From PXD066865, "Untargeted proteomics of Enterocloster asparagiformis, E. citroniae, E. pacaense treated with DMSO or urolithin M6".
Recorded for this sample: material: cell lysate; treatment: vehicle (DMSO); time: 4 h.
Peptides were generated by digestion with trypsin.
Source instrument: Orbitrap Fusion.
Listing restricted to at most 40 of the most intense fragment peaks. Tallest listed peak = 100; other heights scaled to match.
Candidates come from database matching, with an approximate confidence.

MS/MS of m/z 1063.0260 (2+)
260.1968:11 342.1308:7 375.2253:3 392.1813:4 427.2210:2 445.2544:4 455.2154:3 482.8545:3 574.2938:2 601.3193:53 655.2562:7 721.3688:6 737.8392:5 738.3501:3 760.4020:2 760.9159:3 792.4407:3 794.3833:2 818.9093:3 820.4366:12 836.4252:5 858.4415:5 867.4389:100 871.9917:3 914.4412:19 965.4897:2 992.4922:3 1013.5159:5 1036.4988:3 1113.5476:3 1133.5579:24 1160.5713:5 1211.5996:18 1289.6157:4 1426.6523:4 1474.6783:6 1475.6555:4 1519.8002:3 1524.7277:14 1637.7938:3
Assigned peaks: y2 = 260.1968, y3 = 375.2253, y5 = 601.3193, y8 = 914.4412, y9 = 1013.5159, y10 = 1160.5713, y11 = 1289.6157, y14^2+ = 818.9093, y15^2+ = 867.4389, b3 = 392.1813, b7 = 836.4252, b8 = 965.4897, b10 = 1211.5996, b13 = 1524.7277, y15-18^2+ = 858.4415, internal DPE = 342.1308, internal PPLH = 445.2544, internal PEDI = 455.2154, internal PPLHE = 574.2938, internal PTDPED = 655.2562, internal PPLHEF = 721.3688
Peptide call: YLDPPLHEFVPTDPEDIK
Posterior probability: 0.99
PTMs: none
Chemical formula: C99H145N21O31
Monoisotopic mass: 2124.0415 Da
Precursor error: -1.9 ppm
Cleavages seen: 9 of 17
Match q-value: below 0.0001
Residues whose order the peaks leave open: Y1-D3, P5-H7, P11-D13, P14-E15, I17-K18